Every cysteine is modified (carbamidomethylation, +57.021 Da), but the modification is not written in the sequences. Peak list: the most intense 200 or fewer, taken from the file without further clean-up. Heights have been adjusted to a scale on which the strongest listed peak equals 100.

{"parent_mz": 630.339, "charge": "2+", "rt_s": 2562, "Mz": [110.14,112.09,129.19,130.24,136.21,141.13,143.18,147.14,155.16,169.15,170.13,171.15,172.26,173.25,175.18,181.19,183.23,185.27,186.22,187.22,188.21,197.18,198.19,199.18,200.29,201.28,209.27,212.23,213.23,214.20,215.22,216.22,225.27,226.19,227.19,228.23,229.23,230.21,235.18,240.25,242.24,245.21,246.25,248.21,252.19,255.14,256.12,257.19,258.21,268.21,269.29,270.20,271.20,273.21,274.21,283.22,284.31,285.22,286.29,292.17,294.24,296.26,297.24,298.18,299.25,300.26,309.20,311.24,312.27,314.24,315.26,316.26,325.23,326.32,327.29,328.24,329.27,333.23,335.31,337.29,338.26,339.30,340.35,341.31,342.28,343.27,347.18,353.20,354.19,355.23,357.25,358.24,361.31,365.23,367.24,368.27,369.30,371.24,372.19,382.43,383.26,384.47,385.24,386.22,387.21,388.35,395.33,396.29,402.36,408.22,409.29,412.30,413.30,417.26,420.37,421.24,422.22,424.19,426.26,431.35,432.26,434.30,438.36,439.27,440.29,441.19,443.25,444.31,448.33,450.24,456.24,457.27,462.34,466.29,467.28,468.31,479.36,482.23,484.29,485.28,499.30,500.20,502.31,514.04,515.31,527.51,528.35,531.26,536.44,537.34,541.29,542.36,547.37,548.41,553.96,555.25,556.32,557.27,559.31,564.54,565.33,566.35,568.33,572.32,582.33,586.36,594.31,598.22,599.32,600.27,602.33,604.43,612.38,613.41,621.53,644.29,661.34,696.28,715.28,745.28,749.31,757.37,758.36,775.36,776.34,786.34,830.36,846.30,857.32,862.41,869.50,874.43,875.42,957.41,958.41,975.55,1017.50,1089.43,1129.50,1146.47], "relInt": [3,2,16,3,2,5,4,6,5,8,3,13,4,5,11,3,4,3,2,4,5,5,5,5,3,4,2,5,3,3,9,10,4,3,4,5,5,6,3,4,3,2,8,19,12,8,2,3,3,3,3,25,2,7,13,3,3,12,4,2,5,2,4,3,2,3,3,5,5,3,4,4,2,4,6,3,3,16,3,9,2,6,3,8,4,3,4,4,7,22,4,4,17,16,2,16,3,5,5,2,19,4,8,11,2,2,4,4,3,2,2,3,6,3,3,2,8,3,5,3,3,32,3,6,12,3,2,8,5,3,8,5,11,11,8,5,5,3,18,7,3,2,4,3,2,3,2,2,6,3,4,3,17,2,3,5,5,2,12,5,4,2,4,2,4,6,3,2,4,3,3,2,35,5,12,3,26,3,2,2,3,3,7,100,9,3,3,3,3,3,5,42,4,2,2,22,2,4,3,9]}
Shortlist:
1) LGNTVNNLTSAR: very high
Explained intensity: 30%
Backbone bonds with an ion: 11 of 11
Peptide ends: one end was not made by the enzyme
Residues whose order the peaks leave open: none
Peak labels: 775.36 is y7 | 874.43 is y8 | 434.30 is y4 | 661.34 is y6 | 975.55 is y9 | 547.37 is y5 | 368.27 is b4-H2O | 333.23 is y3 | 171.15 is b2 | 285.22 is b3 | 621.53 is prec-H2O²⁺ | 386.22 is b4 | 175.18 is y1 | 1146.47 is y11 | 776.34 is y7 M+1 | 246.25 is y2 | 875.42 is y8 M+1 | 143.18 is a2 | 358.24 is a4 | 582.33 is b6-NH3 | 599.32 is b6 | 257.19 is a3 | 268.21 is b3-NH3 | 548.41 is y5 M+1 | 387.21 is b4 M+1

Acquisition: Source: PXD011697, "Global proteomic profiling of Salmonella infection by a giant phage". Derived from Salmonella phage SPN3US. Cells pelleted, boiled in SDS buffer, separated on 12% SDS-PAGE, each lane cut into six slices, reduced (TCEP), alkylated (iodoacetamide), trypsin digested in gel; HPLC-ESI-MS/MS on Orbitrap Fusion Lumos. Conditions of this sample: material: cells; medium: M9CA medium with glucose. Proteolytic enzyme: trypsin. Acquisition was done on Orbitrap Fusion Lumos. Expect fragment mass errors of up to 0.5 m/z.